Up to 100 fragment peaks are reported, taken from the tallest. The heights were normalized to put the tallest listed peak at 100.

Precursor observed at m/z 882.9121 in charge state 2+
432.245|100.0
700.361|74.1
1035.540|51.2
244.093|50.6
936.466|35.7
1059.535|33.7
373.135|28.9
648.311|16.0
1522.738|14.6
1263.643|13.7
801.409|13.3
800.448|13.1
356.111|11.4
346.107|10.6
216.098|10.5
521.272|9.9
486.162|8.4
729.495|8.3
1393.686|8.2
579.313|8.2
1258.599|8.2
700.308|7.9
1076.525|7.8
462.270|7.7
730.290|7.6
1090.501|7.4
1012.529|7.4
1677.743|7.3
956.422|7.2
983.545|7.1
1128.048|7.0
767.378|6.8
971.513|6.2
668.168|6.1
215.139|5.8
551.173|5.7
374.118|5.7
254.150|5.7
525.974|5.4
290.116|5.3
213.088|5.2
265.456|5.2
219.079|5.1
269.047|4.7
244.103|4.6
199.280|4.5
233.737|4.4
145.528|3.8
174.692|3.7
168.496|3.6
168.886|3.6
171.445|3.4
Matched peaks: 216.098 -> a2; 244.093 -> b2; 356.111 -> b3-NH3; 373.135 -> b3; 374.118 -> internal EED; 432.245 -> y4; 579.313 -> y5; 730.290 -> b6; 936.466 -> y8; 1035.540 -> y9; 1263.643 -> y11
Candidates, best first:
- NEEEDIVEDLFPTSK - 0.99
Modified residues: none
Mass error: -0.3 ppm
Explained intensity: 46%
Bonds covered: 7 of 14
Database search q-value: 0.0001
Taxon: Mus musculus
Order not shown by the fragments: N1-E2, D5-I6, E8-L10, P12-K15

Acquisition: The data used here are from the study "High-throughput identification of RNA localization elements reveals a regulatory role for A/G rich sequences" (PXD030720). In terms of species, the sample is from Mus musculus. The peptides come from proteins digested with trypsin. Acquisition was done on Q Exactive HF. Fragment peaks have been charge-reduced to 1+ wherever their charge could be determined.